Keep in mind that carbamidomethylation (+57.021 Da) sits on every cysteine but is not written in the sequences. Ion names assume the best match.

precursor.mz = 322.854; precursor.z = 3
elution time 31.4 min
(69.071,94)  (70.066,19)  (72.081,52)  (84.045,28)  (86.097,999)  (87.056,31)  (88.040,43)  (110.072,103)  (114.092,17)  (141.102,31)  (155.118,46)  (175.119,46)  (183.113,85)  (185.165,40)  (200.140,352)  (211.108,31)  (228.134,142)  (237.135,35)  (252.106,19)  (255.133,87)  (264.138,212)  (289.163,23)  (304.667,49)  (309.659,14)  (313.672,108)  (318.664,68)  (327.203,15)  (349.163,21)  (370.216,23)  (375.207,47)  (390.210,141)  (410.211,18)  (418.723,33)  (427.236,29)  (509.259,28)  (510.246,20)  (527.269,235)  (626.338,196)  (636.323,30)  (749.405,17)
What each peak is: 175.119 y1; 289.163 y2; 390.210 y3; 527.269 y4; 264.138 y4++; 626.338 y5; 313.672 y5++; 370.216 y6++; 427.236 y7++; 228.134 b2; 509.259 y4-H2O; 510.246 y4-NH3; 255.133 y4-H2O++; 304.667 y5-H2O++; 418.723 y7-NH3++; 211.108 b2-NH3; 200.140 a2; 237.135 int. VH; 327.203 int. NIV; 72.081 imm(V); 86.097 imm(L/I); 87.056 imm(N); 110.072 imm(H)
Peptide: INIVHTNR
Match confidence: 99%
Explained intensity: 82%; Bonds covered: 7 of 7; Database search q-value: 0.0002; Source protein: Uncharacterized protein (PBR_0907, D8DVA7); Position in protein: 91-98; Species: Segatella baroniae

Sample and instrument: The sample comes from Segatella baroniae B14. Conditions of this sample: strain: B14; material: cells; medium: M2-B. Digested with trypsin. Acquisition details: instrument Q Exactive HF, fragmentation HCD.